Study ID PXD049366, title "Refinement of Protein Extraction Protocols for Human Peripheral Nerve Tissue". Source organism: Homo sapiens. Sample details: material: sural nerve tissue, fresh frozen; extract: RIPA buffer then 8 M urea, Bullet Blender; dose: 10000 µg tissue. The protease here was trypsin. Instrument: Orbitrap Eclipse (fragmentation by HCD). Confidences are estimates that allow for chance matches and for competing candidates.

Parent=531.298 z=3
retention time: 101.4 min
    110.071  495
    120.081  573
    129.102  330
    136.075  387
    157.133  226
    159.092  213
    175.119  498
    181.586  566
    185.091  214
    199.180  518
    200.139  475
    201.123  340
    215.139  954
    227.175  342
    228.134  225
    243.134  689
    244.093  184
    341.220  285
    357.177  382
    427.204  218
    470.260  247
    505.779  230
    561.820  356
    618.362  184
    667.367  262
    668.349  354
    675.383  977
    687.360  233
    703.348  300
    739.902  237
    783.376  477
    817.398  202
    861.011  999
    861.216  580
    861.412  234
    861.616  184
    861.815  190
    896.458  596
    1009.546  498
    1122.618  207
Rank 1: LENLLLLDLQHN[+0.9840]R
Conf.: high, 98%
Share of listed intensity explained: 60%
Bond coverage: 10 of 12
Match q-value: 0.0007
Source protein: Prolargin (PRELP, P51888)
Residues: 194-206
Organism: Homo sapiens
Precursor neutral mass: 1590.872 Da
What each peak is: 175.119 = y1; 427.204 = y3; 668.349 = y5; 783.376 = y6; 896.458 = y7; 1009.546 = y8; 1122.618 = y9; 561.820 = y9++; 618.362 = y10++; 675.383 = y11++; 739.902 = y12++; 243.134 = b2; 357.177 = b3; 470.260 = b4; 215.139 = a2; 199.180 = internal LL-CO; 200.139 = internal NL-CO; 227.175 = internal LL; 228.134 = internal NL; 244.093 = internal EN; 341.220 = internal NLL; 110.071 = imm H